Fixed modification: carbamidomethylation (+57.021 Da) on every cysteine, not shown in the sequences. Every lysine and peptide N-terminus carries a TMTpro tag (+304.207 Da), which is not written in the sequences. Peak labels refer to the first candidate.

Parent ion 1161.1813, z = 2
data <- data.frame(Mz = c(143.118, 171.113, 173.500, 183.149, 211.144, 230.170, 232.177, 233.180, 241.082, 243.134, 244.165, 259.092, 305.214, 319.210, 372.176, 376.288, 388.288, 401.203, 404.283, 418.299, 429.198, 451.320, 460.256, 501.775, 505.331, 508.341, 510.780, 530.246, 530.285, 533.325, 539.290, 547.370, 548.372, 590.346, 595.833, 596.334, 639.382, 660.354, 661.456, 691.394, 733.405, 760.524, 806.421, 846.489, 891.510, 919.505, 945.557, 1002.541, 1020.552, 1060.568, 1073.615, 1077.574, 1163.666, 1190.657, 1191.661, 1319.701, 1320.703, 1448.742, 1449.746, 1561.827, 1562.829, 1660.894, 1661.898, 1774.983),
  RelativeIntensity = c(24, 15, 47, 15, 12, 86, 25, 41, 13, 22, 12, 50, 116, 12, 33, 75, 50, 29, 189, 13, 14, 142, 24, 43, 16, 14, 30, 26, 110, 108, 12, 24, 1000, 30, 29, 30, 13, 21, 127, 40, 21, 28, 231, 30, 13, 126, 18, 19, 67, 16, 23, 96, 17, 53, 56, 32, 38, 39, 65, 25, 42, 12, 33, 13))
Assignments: 451.320 -> y1 +K; 548.372 -> y2 +P; 661.456 -> y3 +I; 760.524 -> y4 +V; 404.283 -> b1 +V; 533.325 -> b2 +E; 590.346 -> b3 +G; 691.394 -> b4 +T; 806.421 -> b5 +D; 919.505 -> b6 +I; 1020.552 -> b7 +T; 1077.574 -> b8 +G; 1190.657 -> b9 +I; 1319.701 -> b10 +E; 1448.742 -> b11 +E; 1561.827 -> b12 +I; 1660.894 -> b13 +V; 1002.541 -> b7-H2O; 376.288 -> a1; 505.331 -> a2; 891.510 -> a6; 143.118 -> internal GI-CO; 171.113 -> internal GI; 183.149 -> internal IP-CO; 211.144 -> internal IP; 241.082 -> internal EE-H2O; 243.134 -> internal IE; 259.092 -> internal EE; 372.176 -> internal IEE; 401.203 -> internal TGIE; 429.198 -> internal GIEE; 305.214 -> whole tag; 1191.661 -> b9 isotope; 1320.703 -> b10 isotope; 1449.746 -> b11 isotope; 1562.829 -> b12 isotope
Shortlist:
1. VEGTDITGIEEIVIPK [99%]
Mods: only the fixed ones; Chemical formula: C92[13C]14H179N19[15N]4O33; Calculated monoisotopic mass: 2320.3387 Da; Precursor mass error: +4.0 ppm; Intensity explained: 78%; Cleavages seen: 15 of 15; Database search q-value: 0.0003; Protein: Small ribosomal subunit protein mS39 (Ptcd3, A0A8I6ANU2); Location: 71-86; Organism: Rattus norvegicus

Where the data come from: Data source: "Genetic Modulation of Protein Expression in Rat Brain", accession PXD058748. The sample derives from Rattus norvegicus. Digestion enzyme: trypsin. The fragmentation method was HCD, and the measurements were made on Orbitrap Fusion.